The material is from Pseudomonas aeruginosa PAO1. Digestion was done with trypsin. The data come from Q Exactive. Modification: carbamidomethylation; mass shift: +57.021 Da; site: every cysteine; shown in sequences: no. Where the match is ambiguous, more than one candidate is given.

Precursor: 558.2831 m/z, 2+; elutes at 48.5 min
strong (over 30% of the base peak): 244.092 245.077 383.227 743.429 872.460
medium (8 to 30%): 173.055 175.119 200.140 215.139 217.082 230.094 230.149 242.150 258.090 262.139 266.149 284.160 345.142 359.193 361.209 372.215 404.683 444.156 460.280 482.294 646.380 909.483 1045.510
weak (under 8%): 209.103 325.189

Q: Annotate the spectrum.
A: 173.055 = GD internal | 217.082 = DE-CO internal | 244.092 = b3 | 245.077 = DE internal | 262.139 = y2 | 266.149 = PSV-H2O internal | 284.160 = PSV internal | 361.209 = y3 | 372.215 = y7²⁺ | 383.227 = PSVV internal | 460.280 = y4 | 482.294 = PSVVV internal | 646.380 = y6 | 743.429 = y7 | 872.460 = y8

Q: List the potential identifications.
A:
  AGDEPSVVVDK (prob. 99%)

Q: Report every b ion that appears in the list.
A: b3.

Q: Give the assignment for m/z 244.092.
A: Ion: b3. m/z: 244.092. Corresponds to the first 3 residues (AGD), charge 1+.

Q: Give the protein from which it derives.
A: Chaperonin GroEL (groEL, P30718), residues 458 to 468.

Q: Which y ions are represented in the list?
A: y2, y3, y4, y6, y7 and y8.